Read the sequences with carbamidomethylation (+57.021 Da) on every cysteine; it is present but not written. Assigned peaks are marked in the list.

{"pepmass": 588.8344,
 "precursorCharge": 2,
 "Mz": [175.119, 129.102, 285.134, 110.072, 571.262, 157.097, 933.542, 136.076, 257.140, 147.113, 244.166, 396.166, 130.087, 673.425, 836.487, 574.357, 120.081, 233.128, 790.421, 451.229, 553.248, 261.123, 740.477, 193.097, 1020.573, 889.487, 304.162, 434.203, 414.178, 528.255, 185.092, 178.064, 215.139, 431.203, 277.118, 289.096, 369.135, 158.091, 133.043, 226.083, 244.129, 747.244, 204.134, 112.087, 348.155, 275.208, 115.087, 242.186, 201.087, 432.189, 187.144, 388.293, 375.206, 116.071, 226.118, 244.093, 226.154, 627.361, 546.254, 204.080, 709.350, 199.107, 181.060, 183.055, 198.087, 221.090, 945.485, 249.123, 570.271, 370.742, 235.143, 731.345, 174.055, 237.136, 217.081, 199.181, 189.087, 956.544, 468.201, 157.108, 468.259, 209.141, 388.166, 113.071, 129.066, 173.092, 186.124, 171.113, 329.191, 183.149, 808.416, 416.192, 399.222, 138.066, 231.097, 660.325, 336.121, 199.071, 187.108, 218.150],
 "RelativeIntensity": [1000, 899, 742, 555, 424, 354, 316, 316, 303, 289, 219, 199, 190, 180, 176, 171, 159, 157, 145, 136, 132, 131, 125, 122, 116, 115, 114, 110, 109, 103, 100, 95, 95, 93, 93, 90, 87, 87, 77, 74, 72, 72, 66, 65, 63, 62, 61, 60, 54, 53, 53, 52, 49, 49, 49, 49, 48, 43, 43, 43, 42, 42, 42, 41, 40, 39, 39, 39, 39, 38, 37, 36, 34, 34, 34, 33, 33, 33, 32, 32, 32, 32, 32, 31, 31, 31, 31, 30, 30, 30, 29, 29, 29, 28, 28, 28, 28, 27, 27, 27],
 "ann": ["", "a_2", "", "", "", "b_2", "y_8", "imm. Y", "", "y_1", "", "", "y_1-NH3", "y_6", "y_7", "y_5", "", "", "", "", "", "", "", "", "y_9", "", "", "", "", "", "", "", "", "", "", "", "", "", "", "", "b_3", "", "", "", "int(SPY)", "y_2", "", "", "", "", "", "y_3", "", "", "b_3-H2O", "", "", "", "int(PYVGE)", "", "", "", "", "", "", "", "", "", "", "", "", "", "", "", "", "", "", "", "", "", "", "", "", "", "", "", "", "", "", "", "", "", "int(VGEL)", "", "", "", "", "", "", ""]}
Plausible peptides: {"GVSPYVGELKK": 0.99}
Modifications: none; Chemical formula: C54H89N13O16; Precursor error: -0.7 ppm; Intensity explained: 30%; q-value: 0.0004

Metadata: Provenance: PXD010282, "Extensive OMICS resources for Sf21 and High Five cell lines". Organisms in this study: Spodoptera frugiperda and Trichoplusia ni. Sample details: strain: Sf21; material: cells; extract: tryptic peptides, high pH reversed-phase prefractionated; method: MaxQuant Andromeda peak list, HCD FTMS. Proteins were cut into peptides with trypsin. Charge deconvolution was applied to those fragments whose charge was readable.